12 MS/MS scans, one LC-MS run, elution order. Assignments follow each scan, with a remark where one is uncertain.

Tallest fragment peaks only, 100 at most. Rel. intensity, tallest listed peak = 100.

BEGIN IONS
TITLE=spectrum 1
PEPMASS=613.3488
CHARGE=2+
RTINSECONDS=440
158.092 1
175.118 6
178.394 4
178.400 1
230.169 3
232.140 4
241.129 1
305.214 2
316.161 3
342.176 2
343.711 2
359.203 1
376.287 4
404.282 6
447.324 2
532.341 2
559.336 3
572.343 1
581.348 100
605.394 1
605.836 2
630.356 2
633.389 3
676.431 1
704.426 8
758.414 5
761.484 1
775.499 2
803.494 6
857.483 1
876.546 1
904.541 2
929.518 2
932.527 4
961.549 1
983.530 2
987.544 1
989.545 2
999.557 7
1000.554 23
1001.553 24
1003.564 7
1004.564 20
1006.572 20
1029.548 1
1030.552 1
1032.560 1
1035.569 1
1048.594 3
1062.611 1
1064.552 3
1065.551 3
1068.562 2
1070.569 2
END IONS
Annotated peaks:
- 581.348: prec-CH4SO++
- 704.426: b4+
- 803.494: b5+
- 404.282: b1+
- 175.118: y1+
- 758.414: y7-CH4SO+
- 376.287: a1+
- 633.389: b3+
- 904.541: b6+
- 532.341: b2+
- 305.214: whole tag
- 630.356: y6-CH4SO+
- 775.499: a5+
- 876.546: a6+
- 605.394: a3+
- 359.203: y3-CH4SO+
- 158.092: y1-NH3+
- 676.431: a4+
Proposed sequence: [TMTpro]-VQTAVTM[Oxidation]R, probability 90%

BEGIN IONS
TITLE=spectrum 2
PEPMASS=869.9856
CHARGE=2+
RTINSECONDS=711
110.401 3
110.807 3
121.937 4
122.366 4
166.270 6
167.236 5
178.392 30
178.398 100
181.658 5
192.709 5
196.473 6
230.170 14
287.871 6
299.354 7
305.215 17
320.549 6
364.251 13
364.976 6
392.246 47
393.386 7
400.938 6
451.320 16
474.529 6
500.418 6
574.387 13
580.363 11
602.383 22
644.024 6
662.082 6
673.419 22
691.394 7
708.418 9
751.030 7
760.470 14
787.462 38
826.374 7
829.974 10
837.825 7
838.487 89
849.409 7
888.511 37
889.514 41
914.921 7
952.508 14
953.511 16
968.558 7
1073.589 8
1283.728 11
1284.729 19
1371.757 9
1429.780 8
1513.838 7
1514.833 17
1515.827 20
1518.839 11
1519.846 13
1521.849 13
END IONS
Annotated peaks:
- 392.246: b1+
- 889.514: y5-CH4SO+ isotope
- 787.462: b5+
- 888.511: y5-CH4SO+
- 673.419: b4+
- 602.383: b3+
- 305.215: whole tag
- 451.320: y1+
- 953.511: y5+ isotope
- 952.508: y5+
- 574.387: a3+
- 364.251: a1+
- 1283.728: y9-CH4SO+
- 580.363: y2+
- 708.418: y3+
- 1073.589: y7-CH4SO+
- 691.394: y3-NH3+
Proposed sequence: [TMTpro]-SPLANPM[Oxidation]QEK[TMTpro], probability 99%

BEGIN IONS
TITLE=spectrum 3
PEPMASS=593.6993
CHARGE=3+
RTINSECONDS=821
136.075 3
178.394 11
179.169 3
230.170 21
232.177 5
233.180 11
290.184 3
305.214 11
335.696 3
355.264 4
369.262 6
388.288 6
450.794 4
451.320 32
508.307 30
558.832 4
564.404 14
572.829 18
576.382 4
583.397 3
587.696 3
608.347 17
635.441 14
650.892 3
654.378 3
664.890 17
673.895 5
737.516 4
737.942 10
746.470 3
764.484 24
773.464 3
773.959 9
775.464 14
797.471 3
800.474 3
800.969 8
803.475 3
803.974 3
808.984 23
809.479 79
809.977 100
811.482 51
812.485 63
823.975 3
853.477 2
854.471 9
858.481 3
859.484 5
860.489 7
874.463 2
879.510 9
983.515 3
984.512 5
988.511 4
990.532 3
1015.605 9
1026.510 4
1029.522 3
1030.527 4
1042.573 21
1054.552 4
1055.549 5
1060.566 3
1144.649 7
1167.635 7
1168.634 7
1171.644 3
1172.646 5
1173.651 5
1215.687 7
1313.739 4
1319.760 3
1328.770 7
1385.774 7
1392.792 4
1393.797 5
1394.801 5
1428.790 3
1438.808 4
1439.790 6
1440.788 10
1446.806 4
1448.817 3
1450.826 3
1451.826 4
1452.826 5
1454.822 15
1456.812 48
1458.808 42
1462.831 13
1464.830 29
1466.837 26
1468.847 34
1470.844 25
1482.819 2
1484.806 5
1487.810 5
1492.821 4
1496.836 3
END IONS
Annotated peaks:
- 451.320: y1+
- 508.307: b3++
- 764.484: y4+
- 1042.573: y6+
- 572.829: b4++
- 608.347: b5++
- 664.890: b6++
- 635.441: y3+
- 564.404: y2+
- 305.214: whole tag
- 879.510: y5+
- 1015.605: b3+
- 1215.687: b5+
- 1144.649: b4+
- 1328.770: b6+
- 369.262: b1++
- 450.794: b2++
- 737.516: b1+
- 587.696: prec-H2O+++
- 746.470: y4-H2O+
- 136.075: imm Y
Proposed sequence: [TMTpro]-K[TMTpro]YDEALK[TMTpro], probability 99%

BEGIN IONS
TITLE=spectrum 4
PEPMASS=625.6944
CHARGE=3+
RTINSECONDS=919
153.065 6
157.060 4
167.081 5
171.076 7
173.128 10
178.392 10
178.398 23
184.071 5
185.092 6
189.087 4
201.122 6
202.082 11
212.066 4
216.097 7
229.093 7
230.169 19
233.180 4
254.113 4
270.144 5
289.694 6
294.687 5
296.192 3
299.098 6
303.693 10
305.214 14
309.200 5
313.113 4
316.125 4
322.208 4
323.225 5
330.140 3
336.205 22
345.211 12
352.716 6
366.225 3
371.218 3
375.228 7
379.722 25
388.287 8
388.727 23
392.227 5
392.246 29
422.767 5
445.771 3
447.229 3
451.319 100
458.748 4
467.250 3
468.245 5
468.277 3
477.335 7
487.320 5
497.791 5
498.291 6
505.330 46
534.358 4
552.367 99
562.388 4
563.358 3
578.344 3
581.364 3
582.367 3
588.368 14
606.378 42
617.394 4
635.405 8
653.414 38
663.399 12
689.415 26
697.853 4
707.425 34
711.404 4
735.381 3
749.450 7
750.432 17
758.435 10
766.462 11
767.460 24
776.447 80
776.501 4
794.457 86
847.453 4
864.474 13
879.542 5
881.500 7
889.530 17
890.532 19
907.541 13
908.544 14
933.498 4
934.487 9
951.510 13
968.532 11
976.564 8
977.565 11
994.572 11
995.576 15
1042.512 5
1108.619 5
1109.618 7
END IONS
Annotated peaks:
- 451.319: y1+
- 552.367: y2+
- 794.457: b5+
- 776.447: b5-H2O+
- 505.330: b2+
- 606.378: b3+
- 653.414: y3+
- 707.425: b4+
- 392.246: b1+
- 689.415: b4-H2O+
- 767.460: y4+
- 750.432: y4-NH3+
- 889.530: b6-H2O+
- 305.214: whole tag
- 908.544: b6+ isotope
- 588.368: b3-H2O+
- 951.510: y6-NH3+
- 907.541: b6+
- 864.474: y5-NH3+
- 202.082: int(SN)
- 994.572: b7+
- 766.462: a5+
- 968.532: y6+
- 173.128: int(SI-CO)
- 976.564: b7-H2O+
- 635.405: y3-H2O+
- 477.335: a2+
- 1109.618: b8+ isotope
- 229.093: int(NN)
- 749.450: y4-H2O+
- 881.500: y5+
- 375.228: y4-H2O++
- 171.076: int(TS-H2O)
- 216.097: int(NT)
- 201.122: int(SI)
- 1108.619: b8+
- 879.542: a6+
- 487.320: b2-H2O+
- 184.071: int(SN-H2O)
- 316.125: int(SNN)
- 534.358: y2-H2O+
- 189.087: int(TS)
- 330.140: int(NNT)
Proposed sequence: [TMTpro]-SITTSISNNTTK[TMTpro], probability 99%

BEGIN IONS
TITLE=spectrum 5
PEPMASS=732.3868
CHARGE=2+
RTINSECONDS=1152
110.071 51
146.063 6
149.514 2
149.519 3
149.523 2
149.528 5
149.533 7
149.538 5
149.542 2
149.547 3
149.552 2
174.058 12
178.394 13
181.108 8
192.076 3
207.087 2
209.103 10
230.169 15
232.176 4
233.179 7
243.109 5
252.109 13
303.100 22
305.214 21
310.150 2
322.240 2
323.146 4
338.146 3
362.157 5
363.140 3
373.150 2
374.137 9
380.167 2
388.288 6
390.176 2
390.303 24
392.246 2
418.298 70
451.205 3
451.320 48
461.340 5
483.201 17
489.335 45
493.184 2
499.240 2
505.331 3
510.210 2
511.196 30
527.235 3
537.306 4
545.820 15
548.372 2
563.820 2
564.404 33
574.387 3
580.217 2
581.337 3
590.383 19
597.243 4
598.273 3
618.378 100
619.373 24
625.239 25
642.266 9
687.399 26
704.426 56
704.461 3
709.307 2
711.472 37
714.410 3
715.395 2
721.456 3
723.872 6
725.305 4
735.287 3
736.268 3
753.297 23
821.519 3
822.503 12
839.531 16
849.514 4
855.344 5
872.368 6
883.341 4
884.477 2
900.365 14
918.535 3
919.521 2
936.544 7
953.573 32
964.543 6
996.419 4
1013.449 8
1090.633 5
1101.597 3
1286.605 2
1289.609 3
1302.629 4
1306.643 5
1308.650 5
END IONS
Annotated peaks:
- 110.071: imm H
- 451.320: y1+
- 711.472: y3+
- 564.404: y2+
- 953.573: y5+
- 511.196: b4+
- 625.239: b5+
- 753.297: b6+
- 303.100: b2+
- 305.214: whole tag
- 483.201: a4+
- 839.531: y4+
- 545.820: y6++
- 900.365: b7+
- 174.058: b1+
- 822.503: y4-NH3+
- 374.137: b3+
- 1013.449: b8+
- 936.544: y5-NH3+
- 723.872: prec-NH3++
- 872.368: a7+
- 146.063: a1+
- 1090.633: y6+
- 323.146: int(AHN)
- 597.243: a5+
- 883.341: b7-NH3+
- 537.306: y6-NH3++
- 725.305: a6+
- 996.419: b8-NH3+
- 736.268: b6-NH3+
- 527.235: int(HNQF)
- 581.337: y7++
- 821.519: y4-H2O+
- 735.287: b6-H2O+
- 338.146: int(EAH)
- 451.205: int(AHNQ)
- 380.167: int(HNQ)
- 390.176: int(NQF)
- 493.184: b4-H2O+
Proposed sequence: [Acetyl]-MEAHNQFLK[TMTpro], probability 99%

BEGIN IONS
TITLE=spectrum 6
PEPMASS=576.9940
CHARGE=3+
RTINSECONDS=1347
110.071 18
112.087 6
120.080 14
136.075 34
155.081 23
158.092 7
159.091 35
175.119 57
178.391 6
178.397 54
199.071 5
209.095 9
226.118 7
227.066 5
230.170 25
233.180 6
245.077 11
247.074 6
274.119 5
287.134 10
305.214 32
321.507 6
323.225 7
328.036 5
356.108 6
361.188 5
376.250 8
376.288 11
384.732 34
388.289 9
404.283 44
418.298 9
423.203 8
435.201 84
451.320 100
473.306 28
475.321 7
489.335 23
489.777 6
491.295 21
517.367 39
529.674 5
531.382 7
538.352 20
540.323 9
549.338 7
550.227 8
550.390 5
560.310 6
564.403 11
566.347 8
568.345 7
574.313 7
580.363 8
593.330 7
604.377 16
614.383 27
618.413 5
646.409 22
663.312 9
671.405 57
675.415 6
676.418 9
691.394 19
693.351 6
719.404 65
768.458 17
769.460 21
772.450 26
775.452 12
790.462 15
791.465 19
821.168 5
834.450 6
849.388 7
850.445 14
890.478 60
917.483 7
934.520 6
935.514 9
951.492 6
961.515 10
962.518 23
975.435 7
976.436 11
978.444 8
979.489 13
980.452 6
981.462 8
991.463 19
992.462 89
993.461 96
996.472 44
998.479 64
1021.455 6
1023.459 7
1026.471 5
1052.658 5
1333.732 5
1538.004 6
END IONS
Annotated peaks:
- 451.320: y1+
- 890.478: b5+
- 671.405: y3+
- 404.283: b1+
- 517.367: b2+
- 136.075: imm Y
- 384.732: y4++
- 305.214: whole tag
- 614.383: y2+
- 646.409: b3+
- 768.458: y4+
- 775.452: b4+
- 376.288: a1+
- 961.515: b6+
- 226.118: int(APG)
- 618.413: a3+
Proposed sequence: [TMTpro]-VLEEDAPGYK[TMTpro], probability 99%

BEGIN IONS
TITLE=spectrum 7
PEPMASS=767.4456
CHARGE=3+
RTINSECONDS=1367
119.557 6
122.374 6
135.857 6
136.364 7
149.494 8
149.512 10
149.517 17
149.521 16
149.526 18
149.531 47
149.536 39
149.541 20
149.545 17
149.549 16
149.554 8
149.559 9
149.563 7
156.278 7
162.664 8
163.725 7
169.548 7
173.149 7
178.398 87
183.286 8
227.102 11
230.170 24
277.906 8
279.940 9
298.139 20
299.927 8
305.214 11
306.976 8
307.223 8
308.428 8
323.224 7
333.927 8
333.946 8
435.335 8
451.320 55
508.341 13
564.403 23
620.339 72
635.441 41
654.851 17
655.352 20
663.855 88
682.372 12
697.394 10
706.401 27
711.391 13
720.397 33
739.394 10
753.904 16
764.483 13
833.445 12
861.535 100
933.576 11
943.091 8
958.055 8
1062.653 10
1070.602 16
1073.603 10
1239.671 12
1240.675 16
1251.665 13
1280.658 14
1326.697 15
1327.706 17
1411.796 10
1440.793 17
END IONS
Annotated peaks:
- 861.535: y5+
- 663.855: b6++
- 620.339: b5++
- 451.320: y1+
- 635.441: y3+
- 720.397: b7++
- 564.403: y2+
- 655.352: b6-H2O++ isotope
- 298.139: int(PEA)
- 654.851: b6-H2O++
- 1327.706: b6+ isotope
- 1240.675: b5+ isotope
- 1326.697: b6+
- 711.391: b7-H2O++
- 764.483: y4+
- 833.445: b9++
- 1239.671: b5+
- 227.102: int(PE)
- 305.214: whole tag
Proposed sequence: [TMTpro]-K[TMTpro]EEEDSIPEAIK[TMTpro], probability 99%

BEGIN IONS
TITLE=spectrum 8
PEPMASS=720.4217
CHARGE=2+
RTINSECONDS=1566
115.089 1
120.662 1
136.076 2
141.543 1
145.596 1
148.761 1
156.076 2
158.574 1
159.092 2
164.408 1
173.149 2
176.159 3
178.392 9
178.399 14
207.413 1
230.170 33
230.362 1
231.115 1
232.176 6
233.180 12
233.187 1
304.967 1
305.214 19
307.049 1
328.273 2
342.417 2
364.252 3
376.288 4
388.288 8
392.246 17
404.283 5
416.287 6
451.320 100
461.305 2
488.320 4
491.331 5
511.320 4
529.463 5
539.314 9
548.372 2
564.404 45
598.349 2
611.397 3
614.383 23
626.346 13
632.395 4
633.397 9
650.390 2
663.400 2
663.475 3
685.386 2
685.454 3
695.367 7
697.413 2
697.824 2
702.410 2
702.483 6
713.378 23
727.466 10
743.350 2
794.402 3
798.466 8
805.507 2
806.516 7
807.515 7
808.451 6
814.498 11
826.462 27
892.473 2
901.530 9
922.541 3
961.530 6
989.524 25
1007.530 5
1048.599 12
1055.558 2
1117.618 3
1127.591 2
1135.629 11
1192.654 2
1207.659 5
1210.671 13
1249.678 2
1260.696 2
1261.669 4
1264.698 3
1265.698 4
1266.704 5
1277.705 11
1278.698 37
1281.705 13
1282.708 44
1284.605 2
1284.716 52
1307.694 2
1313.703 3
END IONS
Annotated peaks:
- 451.320: y1+
- 826.462: b5+
- 989.524: b6+
- 713.378: b4+
- 614.383: y2+
- 305.214: whole tag
- 392.246: b1+
- 626.346: b3+
- 1048.599: y6+
- 814.498: y4+
- 727.466: y3+
- 539.314: b2+
- 901.530: y5+
- 798.466: a5+
- 695.367: b4-H2O+
- 808.451: b5-H2O+
- 961.530: a6+
- 511.320: a2+
- 364.252: a1+
- 685.386: a4+
- 598.349: a3+
- 136.076: imm Y
Proposed sequence: [TMTpro]-SFSSLYK[TMTpro], probability 50% or [TMTpro]-SFSSIYK[TMTpro], probability 50%
I/L variants: identical fragment masses.

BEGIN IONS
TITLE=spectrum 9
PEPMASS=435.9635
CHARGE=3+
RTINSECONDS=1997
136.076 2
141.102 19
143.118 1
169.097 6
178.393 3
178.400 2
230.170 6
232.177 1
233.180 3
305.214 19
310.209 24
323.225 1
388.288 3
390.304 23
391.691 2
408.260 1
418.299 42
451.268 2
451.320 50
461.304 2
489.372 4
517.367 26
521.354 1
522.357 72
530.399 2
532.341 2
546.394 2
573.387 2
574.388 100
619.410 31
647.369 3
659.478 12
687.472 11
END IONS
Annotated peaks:
- 574.388: b3+
- 522.357: y2+
- 451.320: y1+
- 418.299: b1+
- 619.410: y3+
- 517.367: b2+
- 310.209: y3++
- 390.304: a1+
- 141.102: int(PA-CO)
- 305.214: whole tag
- 659.478: a4+
- 687.472: b4+
- 169.097: int(PA)
- 489.372: a2+
- 546.394: a3+
Proposed sequence: [TMTpro]-LVGIPAK[TMTpro], probability 98%

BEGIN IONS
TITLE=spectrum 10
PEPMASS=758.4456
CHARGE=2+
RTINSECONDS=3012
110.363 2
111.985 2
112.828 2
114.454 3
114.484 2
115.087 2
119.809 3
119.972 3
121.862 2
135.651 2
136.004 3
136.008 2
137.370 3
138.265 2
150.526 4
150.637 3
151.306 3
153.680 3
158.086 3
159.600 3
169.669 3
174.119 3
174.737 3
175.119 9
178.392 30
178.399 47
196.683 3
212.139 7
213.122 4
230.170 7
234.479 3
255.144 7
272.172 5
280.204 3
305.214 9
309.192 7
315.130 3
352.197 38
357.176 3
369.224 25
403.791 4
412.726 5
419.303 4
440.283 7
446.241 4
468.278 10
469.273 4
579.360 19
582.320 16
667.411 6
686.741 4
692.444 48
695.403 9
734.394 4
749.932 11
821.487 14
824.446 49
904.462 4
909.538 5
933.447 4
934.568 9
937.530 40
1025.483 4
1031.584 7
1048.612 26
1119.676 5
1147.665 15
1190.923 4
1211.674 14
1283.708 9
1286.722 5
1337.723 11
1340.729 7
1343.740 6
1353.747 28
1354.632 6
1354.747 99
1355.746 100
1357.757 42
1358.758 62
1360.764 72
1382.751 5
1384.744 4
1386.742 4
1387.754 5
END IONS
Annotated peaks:
- 824.446: b4+
- 692.444: y6+
- 937.530: b5+
- 352.197: y3-NH3+
- 1048.612: y9+
- 369.224: y3+
- 579.360: y5+
- 582.320: b2+
- 1147.665: b7+
- 821.487: y7+
- 749.932: prec-NH3++
- 468.278: b1+
- 695.403: b3+
- 934.568: y8+
- 305.214: whole tag
- 175.119: y1+
- 1031.584: y9-NH3+
- 440.283: a1+
- 255.144: y2-NH3+
- 667.411: a3+
- 1119.676: a7+
- 909.538: a5+
- 272.172: y2+
- 357.176: int(NIE)
Proposed sequence: [TMTpro]-YNIELPLPPR, probability 99%

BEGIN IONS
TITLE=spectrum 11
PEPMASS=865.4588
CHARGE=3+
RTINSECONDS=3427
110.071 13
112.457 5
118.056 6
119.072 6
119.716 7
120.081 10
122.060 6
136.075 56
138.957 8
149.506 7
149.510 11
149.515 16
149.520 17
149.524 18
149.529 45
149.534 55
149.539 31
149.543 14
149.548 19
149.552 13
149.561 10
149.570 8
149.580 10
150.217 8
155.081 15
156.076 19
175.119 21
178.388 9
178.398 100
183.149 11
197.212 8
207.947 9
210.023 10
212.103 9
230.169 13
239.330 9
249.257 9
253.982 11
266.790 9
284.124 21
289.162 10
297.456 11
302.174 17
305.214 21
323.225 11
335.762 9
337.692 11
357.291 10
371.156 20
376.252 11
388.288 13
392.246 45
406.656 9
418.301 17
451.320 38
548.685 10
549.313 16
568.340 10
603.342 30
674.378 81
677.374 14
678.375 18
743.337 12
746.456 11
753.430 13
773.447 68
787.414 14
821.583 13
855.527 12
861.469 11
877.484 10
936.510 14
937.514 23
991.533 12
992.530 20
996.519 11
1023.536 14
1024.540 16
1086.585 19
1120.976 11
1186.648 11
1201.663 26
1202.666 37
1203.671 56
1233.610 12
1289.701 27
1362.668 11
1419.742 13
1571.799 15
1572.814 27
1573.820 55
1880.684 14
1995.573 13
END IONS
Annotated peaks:
- 674.378: b4+
- 773.447: b5+
- 136.075: imm Y
- 392.246: b1+
- 1202.666: y10+ isotope
- 603.342: b3+
- 1572.814: y14+ isotope
- 1201.663: y10+
- 175.119: y1+
- 284.124: int(PGE)
- 305.214: whole tag
- 371.156: int(SPGE)
- 1024.540: b7+ isotope
- 549.313: y4+
- 1571.799: y14+
- 677.374: y5+
- 1023.536: b7+
- 936.510: b6+
- 991.533: y8+
- 996.519: y18++
- 877.484: y7+
- 120.081: imm F
- 289.162: y2+
Proposed sequence: [TMTpro]-SPNAVYSPGESPLNTVQLFNR, probability 99%

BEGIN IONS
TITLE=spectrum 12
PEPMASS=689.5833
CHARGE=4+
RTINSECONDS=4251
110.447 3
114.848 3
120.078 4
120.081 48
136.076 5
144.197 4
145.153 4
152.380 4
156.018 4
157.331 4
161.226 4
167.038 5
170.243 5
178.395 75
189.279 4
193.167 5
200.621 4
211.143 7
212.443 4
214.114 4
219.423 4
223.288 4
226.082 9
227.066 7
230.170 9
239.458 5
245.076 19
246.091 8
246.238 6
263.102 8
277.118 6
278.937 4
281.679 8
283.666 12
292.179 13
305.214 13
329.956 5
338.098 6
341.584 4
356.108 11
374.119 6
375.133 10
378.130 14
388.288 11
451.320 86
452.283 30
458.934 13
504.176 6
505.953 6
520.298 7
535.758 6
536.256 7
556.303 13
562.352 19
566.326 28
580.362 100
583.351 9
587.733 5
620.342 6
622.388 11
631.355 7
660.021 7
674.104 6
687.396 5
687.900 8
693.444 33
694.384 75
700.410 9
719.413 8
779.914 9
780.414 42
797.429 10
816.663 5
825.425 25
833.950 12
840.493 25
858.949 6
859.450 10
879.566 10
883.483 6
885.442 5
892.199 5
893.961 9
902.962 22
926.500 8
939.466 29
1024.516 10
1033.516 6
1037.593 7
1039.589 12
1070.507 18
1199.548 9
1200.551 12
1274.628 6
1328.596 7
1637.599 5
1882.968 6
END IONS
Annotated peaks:
- 580.362: y2+
- 451.320: y1+
- 694.384: b3+
- 120.081: imm F
- 693.444: y3+
- 452.283: b1+
- 939.466: b5+
- 566.326: b2+
- 825.425: b4+
- 245.076: int(ED)
- 562.352: y2-H2O+
- 1070.507: b6+
- 378.130: int(FDD)
- 305.214: whole tag
- 1200.551: b7+ isotope
- 356.108: int(EED-H2O)
- 375.133: int(NME)
- 797.429: a4+
- 1199.548: b7+
- 246.091: int(MN)
- 281.679: y2-H2O++
- 263.102: int(FD)
- 1328.596: b8+
- 227.066: int(ED-H2O)
- 504.176: int(NMEE)
- 374.119: int(EED)
- 277.118: int(EF)
Proposed sequence: [TMTpro]-FNQMNMEEDEFDDLLEK[TMTpro], probability 99%

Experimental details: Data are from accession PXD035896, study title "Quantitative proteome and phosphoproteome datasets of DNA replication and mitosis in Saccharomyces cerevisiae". Sample source (organism): Saccharomyces cerevisiae. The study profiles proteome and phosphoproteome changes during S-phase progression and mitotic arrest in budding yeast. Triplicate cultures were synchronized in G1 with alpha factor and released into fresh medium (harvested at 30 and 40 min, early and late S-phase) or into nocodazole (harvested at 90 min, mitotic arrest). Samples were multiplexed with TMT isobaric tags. Recorded for this sample: strain: W303; material: cells; genotype: wild type; medium: YEPD (yeast extract, peptone, glucose); method: TMT isobaric labelling. The sample was digested using trypsin. The fragments were produced by HCD.